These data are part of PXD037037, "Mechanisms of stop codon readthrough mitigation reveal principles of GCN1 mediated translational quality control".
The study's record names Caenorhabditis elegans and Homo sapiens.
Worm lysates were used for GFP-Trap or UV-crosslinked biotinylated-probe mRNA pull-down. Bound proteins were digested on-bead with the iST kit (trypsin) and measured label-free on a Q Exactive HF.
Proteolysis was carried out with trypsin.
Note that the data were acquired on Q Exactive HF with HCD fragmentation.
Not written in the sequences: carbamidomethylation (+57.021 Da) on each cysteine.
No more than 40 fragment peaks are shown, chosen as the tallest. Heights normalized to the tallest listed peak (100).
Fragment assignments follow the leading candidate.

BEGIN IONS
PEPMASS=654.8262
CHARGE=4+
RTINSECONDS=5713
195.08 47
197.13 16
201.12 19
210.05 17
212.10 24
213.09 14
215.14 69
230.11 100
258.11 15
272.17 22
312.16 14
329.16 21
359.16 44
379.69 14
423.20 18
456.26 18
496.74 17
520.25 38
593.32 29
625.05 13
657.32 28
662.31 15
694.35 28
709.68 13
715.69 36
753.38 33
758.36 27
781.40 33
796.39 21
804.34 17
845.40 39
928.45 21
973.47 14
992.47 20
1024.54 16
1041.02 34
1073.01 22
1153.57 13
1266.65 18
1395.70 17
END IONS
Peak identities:
- 230.11: b2+
- 359.16: b3+
- 845.40: y7+
- 520.25: y4+
- 715.69: y19+++
- 1041.02: y19-CH4SO++
- 753.38: y20+++
- 781.40: y7-CH4SO+
- 593.32: y5-CH4SO+
- 657.32: y5+
- 758.36: y6+
- 212.10: b2-H2O+
- 1073.01: y19++
- 272.17: y2+
- 329.16: y5++
- 796.39: y21+++
- 992.47: y8+
- 201.12: int IS
- 456.26: y4-CH4SO+
- 423.20: y7++
- 496.74: y8++
- 258.11: int QE
- 379.69: y6++
- 213.09: b2-NH3+
Best candidate: TQEISLLRPSPSGEEFSTHTM[Oxidation]PR 90%
Error: +4.1 ppm; Protein: Spectrin beta chain (sma-1, G5EFW3); Protein positions: 3691-3713; Neutral mass: 2615.276 Da